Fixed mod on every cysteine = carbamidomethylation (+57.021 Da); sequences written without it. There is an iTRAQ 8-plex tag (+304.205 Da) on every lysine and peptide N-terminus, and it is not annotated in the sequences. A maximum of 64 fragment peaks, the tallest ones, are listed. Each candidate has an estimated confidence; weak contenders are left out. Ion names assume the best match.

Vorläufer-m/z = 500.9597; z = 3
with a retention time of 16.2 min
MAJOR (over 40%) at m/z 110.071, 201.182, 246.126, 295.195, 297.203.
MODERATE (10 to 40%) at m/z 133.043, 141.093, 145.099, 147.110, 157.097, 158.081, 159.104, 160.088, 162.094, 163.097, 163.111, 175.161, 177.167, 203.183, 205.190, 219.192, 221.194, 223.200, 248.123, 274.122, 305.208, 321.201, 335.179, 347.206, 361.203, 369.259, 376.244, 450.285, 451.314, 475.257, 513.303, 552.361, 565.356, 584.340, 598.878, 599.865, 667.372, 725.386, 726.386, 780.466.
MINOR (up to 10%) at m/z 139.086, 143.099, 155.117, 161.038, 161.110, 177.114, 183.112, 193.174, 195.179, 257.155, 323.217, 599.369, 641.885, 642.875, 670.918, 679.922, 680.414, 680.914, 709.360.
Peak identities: y1 (451.314), y2 (552.361), y4 (780.466), b1 (376.244), b2 (513.303), b2++ (257.155), b3 (584.340), b4++ (361.203), b6++ (475.257), imm(H) (110.071), whole tag (305.208)
Interpretation: AHAHLDTK
Confidence: confident
Also possible: none
Modified residues: only the fixed ones
Chemical formula: C52[13C]14H109N19[15N]2O18
Calculated monoisotopic mass: 1499.8670 Da
Intensity explained: 19%
Bond coverage: 6 of 7
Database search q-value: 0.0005
Source protein: Glucosidase II subunit alpha (C7M84_001073, A0A3R7PRD0)
Residues: 650-657
Taxon: Penaeus vannamei
Measured neutral mass: 1499.857 Da

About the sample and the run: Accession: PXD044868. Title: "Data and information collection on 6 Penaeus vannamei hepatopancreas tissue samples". organism=Penaeus vannamei. Sample conditions: material: hepatopancreas; treatment: white spot syndrome virus infection; time: 12 h post infection. The protein sample was treated with trypsin for digestion. Instrument = Q Exactive HF.